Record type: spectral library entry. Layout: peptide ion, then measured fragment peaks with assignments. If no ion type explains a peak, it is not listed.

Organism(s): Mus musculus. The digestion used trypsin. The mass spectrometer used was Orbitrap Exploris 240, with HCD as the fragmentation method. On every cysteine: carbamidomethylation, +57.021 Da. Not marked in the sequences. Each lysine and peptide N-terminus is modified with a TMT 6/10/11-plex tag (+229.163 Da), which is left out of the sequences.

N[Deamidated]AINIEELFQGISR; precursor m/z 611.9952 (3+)
120.0791 25 imm. F
158.0900 3 y1-NH3
175.1162 10 y1
215.1356 7 int IE-CO
230.1663 4 intact tag
241.0781 4 int EE-H2O
243.1300 6 int IE
245.1204 9 y2-NH3
259.0881 4 int EE
262.1467 9 y2
276.1296 5 int FQ
333.1508 5 int FQG
345.1919 24 b1
416.2280 28 b2
432.2495 24 y4
501.3159 7 a3
529.3098 30 b3
542.2956 4 y5-H2O
543.2805 9 y5-NH3
560.3060 19 y5
615.3568 8 a4
643.3507 100 b4
707.3703 39 y6
728.4395 6 a5
756.4311 20 b5
820.4511 18 y7
885.4693 14 b6
931.4868 3 y8-H2O
949.4938 20 y8
986.5181 4 a7
1014.5125 17 b7
1060.5283 4 y9-H2O
1078.5333 14 y9
Confidence: almost certain